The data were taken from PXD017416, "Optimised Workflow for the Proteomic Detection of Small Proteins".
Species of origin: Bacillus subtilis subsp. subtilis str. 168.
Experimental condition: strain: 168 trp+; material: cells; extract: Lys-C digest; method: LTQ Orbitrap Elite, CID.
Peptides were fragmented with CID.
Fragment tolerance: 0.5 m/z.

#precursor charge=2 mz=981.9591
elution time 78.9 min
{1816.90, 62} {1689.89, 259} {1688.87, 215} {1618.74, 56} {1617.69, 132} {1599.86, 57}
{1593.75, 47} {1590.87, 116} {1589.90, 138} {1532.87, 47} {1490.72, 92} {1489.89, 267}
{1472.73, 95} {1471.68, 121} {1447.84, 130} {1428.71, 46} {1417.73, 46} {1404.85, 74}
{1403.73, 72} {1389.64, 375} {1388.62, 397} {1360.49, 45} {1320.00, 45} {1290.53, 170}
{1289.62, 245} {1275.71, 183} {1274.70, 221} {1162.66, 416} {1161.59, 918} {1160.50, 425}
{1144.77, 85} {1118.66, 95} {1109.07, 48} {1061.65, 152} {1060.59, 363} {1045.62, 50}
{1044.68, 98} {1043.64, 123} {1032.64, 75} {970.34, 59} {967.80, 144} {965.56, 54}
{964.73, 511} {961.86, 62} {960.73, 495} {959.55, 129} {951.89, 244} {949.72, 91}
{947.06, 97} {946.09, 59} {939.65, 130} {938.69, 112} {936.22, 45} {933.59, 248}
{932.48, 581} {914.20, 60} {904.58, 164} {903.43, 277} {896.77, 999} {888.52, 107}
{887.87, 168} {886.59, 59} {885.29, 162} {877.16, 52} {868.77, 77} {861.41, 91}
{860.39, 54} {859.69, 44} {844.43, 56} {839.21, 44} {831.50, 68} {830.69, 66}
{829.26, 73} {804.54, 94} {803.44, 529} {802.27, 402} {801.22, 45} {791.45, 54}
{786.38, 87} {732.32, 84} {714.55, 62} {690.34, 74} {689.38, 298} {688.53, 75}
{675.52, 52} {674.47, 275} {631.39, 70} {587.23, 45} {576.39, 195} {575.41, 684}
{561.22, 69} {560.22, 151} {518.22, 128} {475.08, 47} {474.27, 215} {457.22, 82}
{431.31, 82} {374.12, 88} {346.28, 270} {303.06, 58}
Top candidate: (+43.01)-QMAGEEITQEEVTQAQK (90%)
PTMs: carbamylation on the N-terminus
Calculated mass: 1961.9000 Da
Mass error: +1.8 ppm
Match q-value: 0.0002
Organism: Bacillus subtilis
Precursor neutral mass: 1961.904 Da
Peak labels: y3 at 346.28, y4 at 474.27, y5 at 575.41, y6 at 674.47, y7 at 803.44, y8 at 932.48, y9 at 1060.59, y10 at 1161.59, y11 at 1274.70, y12 at 1403.73, y13 at 1532.87, y14 at 1589.90, y16^2+ at 896.77, b2 at 303.06, b3 at 374.12, b4 at 431.31, b5 at 560.22, b6 at 689.38, b7 at 802.27, b8 at 903.43, b10 at 1160.50, b11 at 1289.62, b12 at 1388.62, b14 at 1617.69, b15 at 1688.87, b16 at 1816.90, y4-NH3 at 457.22, y9-NH3 at 1043.64, b13-H2O at 1471.68, b14-H2O at 1599.86, y7-NH3 or y14-H2O^2+ at 786.38, y4 13C at 475.08, b5 13C at 561.22, y5 13C at 576.39, y6 13C at 675.52, b6 13C at 690.34, y7 13C at 804.54, b8 13C at 904.58, y8 13C at 933.59, y9-NH3 13C at 1044.68, y9 13C at 1061.65, y10 13C at 1162.66, y11 13C at 1275.71, b11 13C at 1290.53, b12 13C at 1389.64, y12 13C at 1404.85, b13-H2O 13C at 1472.73, y14 13C at 1590.87, b14 13C at 1618.74, b15 13C at 1689.89